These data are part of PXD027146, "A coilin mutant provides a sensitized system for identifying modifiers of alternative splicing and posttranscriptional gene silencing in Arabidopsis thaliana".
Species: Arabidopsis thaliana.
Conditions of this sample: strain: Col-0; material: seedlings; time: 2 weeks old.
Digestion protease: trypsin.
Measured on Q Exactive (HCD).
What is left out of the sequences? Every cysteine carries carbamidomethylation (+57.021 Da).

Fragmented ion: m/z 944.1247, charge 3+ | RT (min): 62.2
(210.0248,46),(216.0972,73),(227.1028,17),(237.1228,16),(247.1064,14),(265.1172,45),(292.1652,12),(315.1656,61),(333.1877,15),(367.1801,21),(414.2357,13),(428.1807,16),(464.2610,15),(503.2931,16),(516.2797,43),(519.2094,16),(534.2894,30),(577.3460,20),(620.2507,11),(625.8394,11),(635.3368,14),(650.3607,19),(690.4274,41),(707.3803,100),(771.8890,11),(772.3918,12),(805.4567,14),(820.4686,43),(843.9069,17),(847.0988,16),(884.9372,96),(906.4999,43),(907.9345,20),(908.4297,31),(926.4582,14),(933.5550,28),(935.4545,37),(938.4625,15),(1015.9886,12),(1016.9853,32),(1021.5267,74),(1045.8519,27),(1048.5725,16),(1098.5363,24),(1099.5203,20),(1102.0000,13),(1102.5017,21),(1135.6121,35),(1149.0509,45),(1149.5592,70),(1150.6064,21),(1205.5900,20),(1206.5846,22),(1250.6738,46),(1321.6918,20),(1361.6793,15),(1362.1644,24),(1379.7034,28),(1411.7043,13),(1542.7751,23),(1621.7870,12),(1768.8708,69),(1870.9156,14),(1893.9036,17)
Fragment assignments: 227.10 PE internal | 265.12 a2 | 292.17 YK internal | 428.18 TYY internal | 464.26 y4 | 516.28 b4-H2O | 519.21 PEYE internal | 534.29 b4 | 577.35 y5 | 620.25 PEYET internal | 625.84 y11²⁺ | 635.34 b5 | 690.43 y6 | 771.89 y13²⁺ | 772.39 y13²⁺+i | 805.46 y7 | 884.94 y15²⁺ | 906.50 y8 | 926.46 y16-H2O²⁺ | 935.45 y16²⁺ | 938.46 prec-NH3³⁺ | 1016.99 y17²⁺ | 1021.53 y9 | 1098.54 y18²⁺ | 1149.05 y19²⁺ | 1149.56 y19²⁺+i | 1205.59 y20²⁺ | 1250.67 y11 | 1379.70 y12 | 1542.78 y13 | 1768.87 y15
Candidate: EYKLTYYTPEYETKDTDILAAFR (prob. 90%)
Modifications: none
Mass error: -8.0 ppm
Matched intensity: 53%
Backbone bonds with an ion: 15 of 22
Neutral mass: 2829.352 Da
Order not fixed by the main ion series: E1-K3, P9-E10, T13-K14, A20-R23